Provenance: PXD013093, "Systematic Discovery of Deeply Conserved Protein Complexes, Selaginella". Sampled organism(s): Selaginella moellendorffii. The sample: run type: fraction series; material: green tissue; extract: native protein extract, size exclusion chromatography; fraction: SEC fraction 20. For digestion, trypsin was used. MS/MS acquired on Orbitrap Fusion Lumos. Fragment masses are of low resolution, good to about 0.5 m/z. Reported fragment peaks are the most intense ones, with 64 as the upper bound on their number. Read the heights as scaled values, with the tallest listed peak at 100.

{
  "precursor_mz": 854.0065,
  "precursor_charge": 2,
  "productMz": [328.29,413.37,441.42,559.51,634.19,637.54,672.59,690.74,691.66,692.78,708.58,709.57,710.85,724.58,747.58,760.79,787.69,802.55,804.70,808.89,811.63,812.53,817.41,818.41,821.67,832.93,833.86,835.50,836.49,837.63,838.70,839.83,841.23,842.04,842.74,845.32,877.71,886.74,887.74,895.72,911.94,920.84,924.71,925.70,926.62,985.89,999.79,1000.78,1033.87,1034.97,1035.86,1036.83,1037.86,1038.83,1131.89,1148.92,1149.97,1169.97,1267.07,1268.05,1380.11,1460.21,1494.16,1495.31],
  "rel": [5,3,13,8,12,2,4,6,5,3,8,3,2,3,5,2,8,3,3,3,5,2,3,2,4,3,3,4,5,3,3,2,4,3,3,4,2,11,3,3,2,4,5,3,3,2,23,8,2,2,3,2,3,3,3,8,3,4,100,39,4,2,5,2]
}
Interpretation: NVNLPGIIVDLPTITK 99%
Modifications: none
Precursor error: +0.4 ppm
Cleavages seen: 10 of 15
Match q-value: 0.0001
Taxon: Selaginella moellendorffii
Observed mass: 1705.998 Da
Residues the ladder does not order: N1-V2, G6-I7, P12-I14, T15-K16
Fragment assignments:
328.29 b3
413.37 a4
441.42 b4
559.51 y5
634.19 y12++
672.59 y6
708.58 b7
709.57 b7 13C
787.69 y7
804.70 b8-NH3
821.67 b8
845.32 p-H2O++
886.74 y8
887.74 y8 13C
920.84 b9
999.79 y9
1000.78 y9 13C
1035.86 b10
1036.83 b10 13C
1131.89 b11-NH3
1148.92 b11
1149.97 b11 13C
1169.97 y11
1267.07 y12
1268.05 y12 13C
1380.11 y13
1460.21 b14
1494.16 y14
1495.31 y14 13C